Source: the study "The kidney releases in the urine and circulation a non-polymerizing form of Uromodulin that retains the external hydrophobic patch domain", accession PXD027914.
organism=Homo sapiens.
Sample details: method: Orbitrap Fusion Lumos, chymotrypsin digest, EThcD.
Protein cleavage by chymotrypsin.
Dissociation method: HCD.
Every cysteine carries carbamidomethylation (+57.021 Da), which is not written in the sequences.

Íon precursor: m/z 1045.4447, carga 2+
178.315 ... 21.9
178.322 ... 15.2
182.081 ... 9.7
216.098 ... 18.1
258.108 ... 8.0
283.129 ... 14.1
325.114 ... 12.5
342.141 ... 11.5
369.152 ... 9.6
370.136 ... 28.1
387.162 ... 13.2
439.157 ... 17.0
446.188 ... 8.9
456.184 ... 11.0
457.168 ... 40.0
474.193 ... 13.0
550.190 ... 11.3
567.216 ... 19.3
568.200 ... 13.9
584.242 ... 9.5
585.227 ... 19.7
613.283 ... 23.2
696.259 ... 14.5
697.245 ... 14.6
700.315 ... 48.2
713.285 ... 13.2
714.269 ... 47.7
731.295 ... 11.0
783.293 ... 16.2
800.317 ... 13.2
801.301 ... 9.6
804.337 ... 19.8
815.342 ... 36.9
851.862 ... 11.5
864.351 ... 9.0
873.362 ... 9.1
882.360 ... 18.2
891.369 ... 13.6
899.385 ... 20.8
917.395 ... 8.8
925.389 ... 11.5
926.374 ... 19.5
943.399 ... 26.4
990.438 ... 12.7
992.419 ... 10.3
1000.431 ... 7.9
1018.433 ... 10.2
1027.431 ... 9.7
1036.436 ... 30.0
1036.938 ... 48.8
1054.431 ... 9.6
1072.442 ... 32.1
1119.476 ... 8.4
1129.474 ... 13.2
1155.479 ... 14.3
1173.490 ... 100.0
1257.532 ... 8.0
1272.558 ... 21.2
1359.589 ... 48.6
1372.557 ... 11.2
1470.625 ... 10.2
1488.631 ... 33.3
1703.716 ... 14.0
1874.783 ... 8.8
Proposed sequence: QSGNSQESVTEQDSKDSTY - 99%
Formula: C82H128N24O40
Precursor mass error: +1.4 ppm
Matched intensity: 77%
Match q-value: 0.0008
Observed mass: 2088.875 Da
Order taken from the database: Q1-S2, G3-N4, K15-S17
Fragment matches:
178.315 ... 21.9 (?)
178.322 ... 15.2 (?)
182.081 ... 9.7 (y1)
216.098 ... 18.1 (b2)
258.108 ... 8.0 (int. QE)
283.129 ... 14.1 (y2)
325.114 ... 12.5 (?)
342.141 ... 11.5 (?)
369.152 ... 9.6 (b4-H2O)
370.136 ... 28.1 (b4-NH3)
387.162 ... 13.2 (b4)
439.157 ... 17.0 (?)
446.188 ... 8.9 (int. DSKD)
456.184 ... 11.0 (b5-H2O)
457.168 ... 40.0 (b5-NH3)
474.193 ... 13.0 (b5)
550.190 ... 11.3 (?)
567.216 ... 19.3 (?)
568.200 ... 13.9 (?)
584.242 ... 9.5 (b6-H2O)
585.227 ... 19.7 (b6-NH3)
613.283 ... 23.2 (y5)
696.259 ... 14.5 (?)
697.245 ... 14.6 (?)
700.315 ... 48.2 (y6)
713.285 ... 13.2 (b7-H2O)
714.269 ... 47.7 (b7-NH3)
731.295 ... 11.0 (b7)
783.293 ... 16.2 (?)
800.317 ... 13.2 (b8-H2O)
801.301 ... 9.6 (b8-NH3)
804.337 ... 19.8 (?)
815.342 ... 36.9 (y7)
851.862 ... 11.5 (b16-H2O(2+))
864.351 ... 9.0 (?)
873.362 ... 9.1 (?)
882.360 ... 18.2 (?)
891.369 ... 13.6 (?)
899.385 ... 20.8 (b9-H2O)
917.395 ... 8.8 (b9)
925.389 ... 11.5 (y8-H2O)
926.374 ... 19.5 (y8-NH3)
943.399 ... 26.4 (y8)
990.438 ... 12.7 (?)
992.419 ... 10.3 (?)
1000.431 ... 7.9 (b10-H2O)
1018.433 ... 10.2 (b10)
1027.431 ... 9.7 (?)
1036.436 ... 30.0 (p-H2O(2+))
1036.938 ... 48.8 (p-NH3(2+))
1054.431 ... 9.6 (y9-H2O)
1072.442 ... 32.1 (y9)
1119.476 ... 8.4 (?)
1129.474 ... 13.2 (b11-H2O)
1155.479 ... 14.3 (y10-H2O)
1173.490 ... 100.0 (y10)
1257.532 ... 8.0 (b12-H2O)
1272.558 ... 21.2 (y11)
1359.589 ... 48.6 (y12)
1372.557 ... 11.2 (b13-H2O)
1470.625 ... 10.2 (y13-H2O)
1488.631 ... 33.3 (y13)
1703.716 ... 14.0 (y15)
1874.783 ... 8.8 (y17)